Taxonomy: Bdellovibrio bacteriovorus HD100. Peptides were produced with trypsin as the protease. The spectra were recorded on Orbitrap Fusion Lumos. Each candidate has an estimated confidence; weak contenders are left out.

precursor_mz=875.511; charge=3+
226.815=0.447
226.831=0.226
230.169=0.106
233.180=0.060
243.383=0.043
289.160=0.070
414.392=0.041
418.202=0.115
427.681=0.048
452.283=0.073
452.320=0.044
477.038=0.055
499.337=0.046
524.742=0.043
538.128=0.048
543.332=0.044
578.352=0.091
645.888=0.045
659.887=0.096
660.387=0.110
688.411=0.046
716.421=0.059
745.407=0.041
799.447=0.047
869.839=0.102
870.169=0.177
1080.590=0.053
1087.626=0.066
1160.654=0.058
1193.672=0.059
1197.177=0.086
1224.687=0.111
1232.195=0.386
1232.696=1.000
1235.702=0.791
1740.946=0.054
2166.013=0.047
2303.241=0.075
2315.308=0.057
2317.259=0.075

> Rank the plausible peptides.
(tmtpro)-FK(tmtpro)AEAYILTK(tmtpro)EEGGR (very high, 99%)

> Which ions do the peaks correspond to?
| m/z | ion |
|---|---|
| 289.160 | y_3 |
| 418.202 | y_4 |
| 452.283 | b_1 |
| 578.352 | b_5 2+ |
| 659.887 | b_6 2+ |
| 660.387 | b_6 2+ M+1 |
| 716.421 | b_7 2+ |
| 869.839 | prec-NH3 3+ |
| 870.169 | prec-NH3 3+ M+1 |
| 1080.590 | y_7 |
| 1193.672 | y_8 |
| 1197.177 | b_13 2+ |
| 1740.946 | y_13 |